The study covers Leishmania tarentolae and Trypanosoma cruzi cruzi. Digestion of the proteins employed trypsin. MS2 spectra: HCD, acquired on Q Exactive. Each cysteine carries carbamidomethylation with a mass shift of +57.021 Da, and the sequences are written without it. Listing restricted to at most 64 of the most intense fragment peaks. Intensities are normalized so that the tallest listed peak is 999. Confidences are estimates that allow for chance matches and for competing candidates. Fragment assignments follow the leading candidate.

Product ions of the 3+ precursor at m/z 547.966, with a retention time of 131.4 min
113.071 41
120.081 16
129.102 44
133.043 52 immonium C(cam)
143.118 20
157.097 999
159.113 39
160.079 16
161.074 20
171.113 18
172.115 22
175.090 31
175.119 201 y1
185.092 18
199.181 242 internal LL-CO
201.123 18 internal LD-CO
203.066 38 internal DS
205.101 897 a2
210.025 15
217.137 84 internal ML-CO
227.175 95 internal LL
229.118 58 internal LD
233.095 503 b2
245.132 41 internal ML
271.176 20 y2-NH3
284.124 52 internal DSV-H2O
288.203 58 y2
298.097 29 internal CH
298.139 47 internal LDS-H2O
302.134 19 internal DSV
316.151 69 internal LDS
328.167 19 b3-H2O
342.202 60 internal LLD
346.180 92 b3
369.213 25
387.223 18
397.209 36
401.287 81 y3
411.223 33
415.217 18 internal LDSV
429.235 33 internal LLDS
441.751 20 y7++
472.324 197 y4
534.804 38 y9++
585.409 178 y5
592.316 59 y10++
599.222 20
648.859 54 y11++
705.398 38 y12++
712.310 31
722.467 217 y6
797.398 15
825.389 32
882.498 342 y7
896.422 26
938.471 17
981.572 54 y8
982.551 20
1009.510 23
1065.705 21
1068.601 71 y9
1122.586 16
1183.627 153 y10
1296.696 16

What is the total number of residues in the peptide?
Residues: 14.

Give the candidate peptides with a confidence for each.
TMLLDSVCHLALIR 0.99

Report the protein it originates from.
Pentacotripeptide-repeat region of PRORP domain-containing protein (LtaPh_2423600, A0A640KJ81, Leishmania tarentolae), residues 299 to 312.

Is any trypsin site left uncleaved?
No missed sites.